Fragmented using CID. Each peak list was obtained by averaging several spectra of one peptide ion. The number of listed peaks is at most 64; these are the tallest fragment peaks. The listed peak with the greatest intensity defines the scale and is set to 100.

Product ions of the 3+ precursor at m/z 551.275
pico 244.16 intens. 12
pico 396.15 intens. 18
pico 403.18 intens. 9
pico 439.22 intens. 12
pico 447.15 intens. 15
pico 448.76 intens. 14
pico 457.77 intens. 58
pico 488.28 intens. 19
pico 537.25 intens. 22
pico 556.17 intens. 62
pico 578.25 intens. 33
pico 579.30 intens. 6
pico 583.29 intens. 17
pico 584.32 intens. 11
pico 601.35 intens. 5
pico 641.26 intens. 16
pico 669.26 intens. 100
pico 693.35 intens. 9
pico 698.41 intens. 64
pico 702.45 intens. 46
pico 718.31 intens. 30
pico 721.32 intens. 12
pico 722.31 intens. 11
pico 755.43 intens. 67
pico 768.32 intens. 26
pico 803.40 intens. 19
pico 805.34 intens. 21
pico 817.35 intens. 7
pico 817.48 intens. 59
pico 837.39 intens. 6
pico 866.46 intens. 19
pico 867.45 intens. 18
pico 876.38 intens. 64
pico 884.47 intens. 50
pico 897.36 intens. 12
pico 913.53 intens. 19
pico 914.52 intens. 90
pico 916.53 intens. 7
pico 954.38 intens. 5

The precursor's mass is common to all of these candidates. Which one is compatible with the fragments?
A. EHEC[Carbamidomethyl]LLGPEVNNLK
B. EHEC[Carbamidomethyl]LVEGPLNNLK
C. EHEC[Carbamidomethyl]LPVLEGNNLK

Answer: B
Matched b and y ions stand at 5 for A, 12 for B and 5 for C.

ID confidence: secure, 99%
Assigned peaks:
m/z 669.26: b5
m/z 755.43: y7
m/z 698.41: y6
m/z 556.17: b4
m/z 884.47: y8
m/z 768.32: b6
m/z 488.28: y4
m/z 866.46: y8-H2O
m/z 867.45: y8-NH3
m/z 396.15: b3
m/z 641.26: a5
m/z 897.36: b7
m/z 439.22: int(PLNN)
m/z 693.35: y12++
m/z 601.35: y5
m/z 954.38: b8